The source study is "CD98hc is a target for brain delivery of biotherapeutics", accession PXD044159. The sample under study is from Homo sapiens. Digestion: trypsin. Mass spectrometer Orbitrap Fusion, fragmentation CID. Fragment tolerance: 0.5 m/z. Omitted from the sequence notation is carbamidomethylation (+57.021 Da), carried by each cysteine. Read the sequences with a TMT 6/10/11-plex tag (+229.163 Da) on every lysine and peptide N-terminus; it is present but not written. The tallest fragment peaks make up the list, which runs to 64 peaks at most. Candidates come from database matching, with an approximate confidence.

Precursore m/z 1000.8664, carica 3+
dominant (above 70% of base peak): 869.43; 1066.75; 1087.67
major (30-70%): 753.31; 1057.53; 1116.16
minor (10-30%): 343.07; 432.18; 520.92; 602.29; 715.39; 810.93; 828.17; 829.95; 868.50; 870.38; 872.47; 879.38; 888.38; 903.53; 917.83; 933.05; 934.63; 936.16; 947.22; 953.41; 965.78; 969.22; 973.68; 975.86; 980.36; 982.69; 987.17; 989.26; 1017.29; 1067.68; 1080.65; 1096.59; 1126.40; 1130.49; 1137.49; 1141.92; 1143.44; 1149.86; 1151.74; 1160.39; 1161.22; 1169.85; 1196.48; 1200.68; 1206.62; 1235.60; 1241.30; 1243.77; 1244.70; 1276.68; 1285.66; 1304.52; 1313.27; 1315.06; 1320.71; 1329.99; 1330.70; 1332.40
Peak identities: 888.38 [y8], 1130.49 [y10], 1243.77 [y11], 947.22 [y18²⁺], 982.69 [y19²⁺], 1066.75 [y21²⁺], 1329.99 [y26²⁺], 869.43 [b6], 829.95 [b15²⁺], 879.38 [b16²⁺], 936.16 [b17²⁺], 1057.53 [b19²⁺], 1206.62 [b22²⁺], 1320.71 [b24²⁺ or y26-H2O²⁺], 870.38 [b6+i], 1244.70 [y11+i]
Interpretation: LPGAWDPAAHQGGNGVLLEGELIDVSR
Confidence: 99%
Theoretical neutral mass: 2999.5668 Da; Cleavages seen: 9 of 26; From protein: Arpin (ARPIN, Q7Z6K5); Location: 20-46; Species: Homo sapiens; Precursor neutral mass: 2999.577 Da; Stretches of unproven order: P2-D6, P7-A8, H10-G15, L18-E19, G20-L22, I23-R27